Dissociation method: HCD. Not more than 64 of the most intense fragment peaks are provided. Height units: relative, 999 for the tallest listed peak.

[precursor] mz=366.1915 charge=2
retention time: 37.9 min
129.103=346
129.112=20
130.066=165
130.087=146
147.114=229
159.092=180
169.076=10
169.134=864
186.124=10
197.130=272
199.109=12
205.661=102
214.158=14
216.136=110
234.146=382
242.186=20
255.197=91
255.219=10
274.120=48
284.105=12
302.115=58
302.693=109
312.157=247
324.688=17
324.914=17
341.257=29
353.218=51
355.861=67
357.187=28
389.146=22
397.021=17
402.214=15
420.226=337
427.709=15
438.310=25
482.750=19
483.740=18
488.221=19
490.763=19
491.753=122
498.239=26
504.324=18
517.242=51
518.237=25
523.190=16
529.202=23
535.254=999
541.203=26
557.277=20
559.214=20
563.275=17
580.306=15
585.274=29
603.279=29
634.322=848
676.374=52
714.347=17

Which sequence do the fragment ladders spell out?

The neutral mass of the precursor (m/z 366.1915, 2+) is 730.368 Da.

The y series goes from the C-terminus, and its starting value is water plus a proton (19.018):
y1 147.114: +128.096 = K
y2 234.146: +87.032 = S
y3 420.226: +186.080 = W
y4 535.254: +115.028 = D
y5 634.322: +99.068 = V
Step from the final y ion to the whole peptide (MH+): 97.05 = P

Here is the b series, read from the N-terminus and starting from a proton (1.007):
b2 197.130: +196.123 = a gap, perhaps P + V
b3 312.157: +115.027 = D
b4 498.239: +186.082 = W
b5 585.274: +87.035 = S
Beyond the last b ion, up to the whole peptide (MH+, less water): 128.09 = K

PVDWSK is the matched peptide, and its calculated mass is 730.365 Da.

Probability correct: 98%
Peak labels:
535.254  y4
169.134  a2
634.322  y5
234.146  y2
129.103  y1-H2O
420.226  y3
197.130  b2
312.157  b3
147.114  y1
159.092  immonium W
130.087  y1-NH3
216.136  y2-H2O
302.115  int DW
517.242  y4-H2O
274.120  int WS
585.274  b5
357.187  parent-H2O++
498.239  b4
389.146  int DWS
557.277  a5
402.214  y3-H2O